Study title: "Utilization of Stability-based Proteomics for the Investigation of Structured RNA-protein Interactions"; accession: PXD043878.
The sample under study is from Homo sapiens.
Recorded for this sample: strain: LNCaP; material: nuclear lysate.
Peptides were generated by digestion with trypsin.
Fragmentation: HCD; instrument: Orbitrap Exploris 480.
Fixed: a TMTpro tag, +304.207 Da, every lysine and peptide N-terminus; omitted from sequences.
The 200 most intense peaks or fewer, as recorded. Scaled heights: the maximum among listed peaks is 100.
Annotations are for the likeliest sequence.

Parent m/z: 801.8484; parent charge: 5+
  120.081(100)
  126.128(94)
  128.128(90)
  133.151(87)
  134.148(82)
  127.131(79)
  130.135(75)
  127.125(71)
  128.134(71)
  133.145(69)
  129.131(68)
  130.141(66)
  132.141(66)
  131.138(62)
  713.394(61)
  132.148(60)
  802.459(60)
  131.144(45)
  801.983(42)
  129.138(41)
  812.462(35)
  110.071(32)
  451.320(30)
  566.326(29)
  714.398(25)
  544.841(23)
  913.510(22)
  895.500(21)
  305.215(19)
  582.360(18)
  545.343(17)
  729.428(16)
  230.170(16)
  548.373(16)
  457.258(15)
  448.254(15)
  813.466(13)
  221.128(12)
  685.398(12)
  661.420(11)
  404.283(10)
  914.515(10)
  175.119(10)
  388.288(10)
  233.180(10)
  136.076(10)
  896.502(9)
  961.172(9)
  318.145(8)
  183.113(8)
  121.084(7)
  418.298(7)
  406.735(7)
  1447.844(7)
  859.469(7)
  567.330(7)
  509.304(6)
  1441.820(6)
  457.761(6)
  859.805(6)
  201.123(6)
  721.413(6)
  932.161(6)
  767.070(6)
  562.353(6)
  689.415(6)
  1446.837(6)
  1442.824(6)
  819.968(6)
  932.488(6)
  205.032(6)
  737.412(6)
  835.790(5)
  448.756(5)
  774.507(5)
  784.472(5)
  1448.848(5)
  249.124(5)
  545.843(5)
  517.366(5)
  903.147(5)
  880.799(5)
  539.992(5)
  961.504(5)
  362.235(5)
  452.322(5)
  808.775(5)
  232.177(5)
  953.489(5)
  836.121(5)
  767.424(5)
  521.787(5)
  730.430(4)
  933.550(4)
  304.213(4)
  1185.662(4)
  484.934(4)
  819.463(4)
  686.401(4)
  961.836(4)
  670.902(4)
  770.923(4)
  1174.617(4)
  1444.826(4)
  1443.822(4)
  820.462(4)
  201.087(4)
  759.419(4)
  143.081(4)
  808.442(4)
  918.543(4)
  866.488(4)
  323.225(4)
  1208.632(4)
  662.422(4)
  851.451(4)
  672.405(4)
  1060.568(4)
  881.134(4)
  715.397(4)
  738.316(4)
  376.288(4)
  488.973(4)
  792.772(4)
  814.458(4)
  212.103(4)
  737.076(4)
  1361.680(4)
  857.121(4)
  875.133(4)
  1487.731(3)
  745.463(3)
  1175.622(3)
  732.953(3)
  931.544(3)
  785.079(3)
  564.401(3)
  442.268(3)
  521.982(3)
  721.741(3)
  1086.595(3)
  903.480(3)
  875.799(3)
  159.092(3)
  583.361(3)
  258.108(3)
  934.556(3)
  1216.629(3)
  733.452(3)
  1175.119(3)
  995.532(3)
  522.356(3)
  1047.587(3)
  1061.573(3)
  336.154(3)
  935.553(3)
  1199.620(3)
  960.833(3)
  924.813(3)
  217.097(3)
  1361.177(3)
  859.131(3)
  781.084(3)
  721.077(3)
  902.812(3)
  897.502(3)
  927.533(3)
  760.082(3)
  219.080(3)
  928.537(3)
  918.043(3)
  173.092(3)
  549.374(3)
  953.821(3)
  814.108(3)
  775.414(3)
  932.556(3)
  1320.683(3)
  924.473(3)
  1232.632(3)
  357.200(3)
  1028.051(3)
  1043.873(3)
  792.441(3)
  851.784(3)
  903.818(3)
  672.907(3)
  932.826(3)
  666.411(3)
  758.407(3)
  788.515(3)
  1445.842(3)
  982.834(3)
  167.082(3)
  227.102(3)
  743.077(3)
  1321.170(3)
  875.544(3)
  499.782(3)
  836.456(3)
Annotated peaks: y1 +K = 451.320, y2 +M = 582.360, y3 +F = 729.428, y4 +H = 866.488, y5 +E = 995.532, y14(3+) = 767.070, b1 +V = 404.283, b3 +GT = 562.353, b4 +V = 661.420, b5 +I = 774.507, b9(2+) = 732.953, b12(2+) +LEQ = 918.043, a1 = 376.288, immonium H = 110.071, immonium F = 120.081, cleaved tag = 305.215, reporter ion = 126.128, reporter ion = 127.125, reporter ion = 127.131, reporter ion = 128.128, reporter ion = 128.134, reporter ion = 129.131, reporter ion = 129.138, reporter ion = 130.135, reporter ion = 130.141, reporter ion = 131.138, reporter ion = 131.144, reporter ion = 132.141, reporter ion = 132.148, reporter ion = 133.145, reporter ion = 133.151, reporter ion = 134.148, immonium F isotope = 121.084, y1 isotope = 452.322, y2 isotope = 583.361, b4 isotope = 662.422, y3 isotope = 730.430, b9(2+) isotope = 733.452, b12(2+) isotope = 918.543
Candidate: VGTVIGSNKLEQMPSKEDAIEHFMK
Probability: 99%
Other contenders: none in contention
Calculated monoisotopic mass: 4004.2221 Da; Matched intensity: 58%; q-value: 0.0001; Source protein: Poly [ADP-ribose] polymerase 1 (PARP1, P09874); Observed mass: 4004.206 Da